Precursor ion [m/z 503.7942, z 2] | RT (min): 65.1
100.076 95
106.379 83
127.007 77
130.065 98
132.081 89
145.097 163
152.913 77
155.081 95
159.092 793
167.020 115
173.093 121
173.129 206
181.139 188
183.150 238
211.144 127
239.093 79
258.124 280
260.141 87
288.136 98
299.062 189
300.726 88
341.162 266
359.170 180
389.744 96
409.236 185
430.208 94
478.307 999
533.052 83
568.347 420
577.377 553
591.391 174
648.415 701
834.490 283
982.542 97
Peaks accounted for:
181.14	y1 +R(+6.02)
478.31	y4 +PTV
577.38	y5 +V
648.42	y6 +A
834.49	y7 +W
173.09	b2 +AT
359.17	b3 +W
430.21	b4 +A
409.24	y7-NH3^2
155.08	b2-H2O
341.16	b3-H2O
145.10	a2
258.12	internal-WA
260.14	internal-TW-CO
288.14	internal-TW
159.09	Imm-W
Top hit: ATWAVPTVR(+6.02) (0.99)
Modifications: a heavy SILAC label on R9
Elemental formula: C40[13C]6H73N13O12
Bonds covered: 5 of 8
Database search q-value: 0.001
Protein match: Integrator complex assembly factor BRAT1 (BRAT1, Q6PJG6)
Location: 112-120
Order taken from the database: A1-T2, P6-V8

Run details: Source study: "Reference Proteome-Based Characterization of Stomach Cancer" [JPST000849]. Sample species: Homo sapiens. Conditions of this sample: strain: MKN-45; material: cells; health: stomach cancer; fraction: fraction 7. The protein sample was treated with trypsin for digestion. The measurements used Q Exactive as the mass spectrometer and HCD for fragmentation.